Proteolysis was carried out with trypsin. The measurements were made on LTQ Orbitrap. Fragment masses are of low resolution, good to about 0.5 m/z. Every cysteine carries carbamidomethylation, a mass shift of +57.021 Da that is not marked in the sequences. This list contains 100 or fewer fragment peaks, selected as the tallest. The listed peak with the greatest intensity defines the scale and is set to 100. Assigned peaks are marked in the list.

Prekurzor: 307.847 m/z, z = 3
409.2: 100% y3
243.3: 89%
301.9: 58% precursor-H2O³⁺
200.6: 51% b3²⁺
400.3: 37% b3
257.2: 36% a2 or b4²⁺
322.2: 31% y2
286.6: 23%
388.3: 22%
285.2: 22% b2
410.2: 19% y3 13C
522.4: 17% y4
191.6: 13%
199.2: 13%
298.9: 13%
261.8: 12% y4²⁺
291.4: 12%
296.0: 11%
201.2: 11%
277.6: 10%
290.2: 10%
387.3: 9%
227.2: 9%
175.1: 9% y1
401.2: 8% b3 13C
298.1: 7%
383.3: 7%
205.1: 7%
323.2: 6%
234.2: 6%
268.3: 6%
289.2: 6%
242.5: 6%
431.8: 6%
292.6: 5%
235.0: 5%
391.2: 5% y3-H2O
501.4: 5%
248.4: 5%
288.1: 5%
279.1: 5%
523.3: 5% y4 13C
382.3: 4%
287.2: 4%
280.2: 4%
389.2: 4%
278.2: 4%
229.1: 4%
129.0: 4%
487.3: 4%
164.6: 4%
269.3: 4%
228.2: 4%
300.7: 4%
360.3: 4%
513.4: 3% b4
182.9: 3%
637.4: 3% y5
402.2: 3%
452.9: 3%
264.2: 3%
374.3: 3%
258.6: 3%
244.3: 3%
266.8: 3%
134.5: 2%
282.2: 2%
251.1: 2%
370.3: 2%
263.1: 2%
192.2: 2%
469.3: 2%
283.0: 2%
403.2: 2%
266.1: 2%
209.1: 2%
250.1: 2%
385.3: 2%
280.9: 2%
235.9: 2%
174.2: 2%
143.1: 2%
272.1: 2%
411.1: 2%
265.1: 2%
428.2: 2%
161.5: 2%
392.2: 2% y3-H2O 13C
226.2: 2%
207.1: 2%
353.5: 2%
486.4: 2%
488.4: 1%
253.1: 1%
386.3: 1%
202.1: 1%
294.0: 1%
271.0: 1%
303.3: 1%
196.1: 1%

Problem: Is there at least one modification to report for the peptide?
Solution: No, none to report.

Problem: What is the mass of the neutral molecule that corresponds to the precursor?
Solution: 920.519 Da [(m/z − 1.00728) × 3].

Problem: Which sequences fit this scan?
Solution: RKDISFR (prob. 0.99)

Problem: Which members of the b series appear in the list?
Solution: b2, b3 and b4.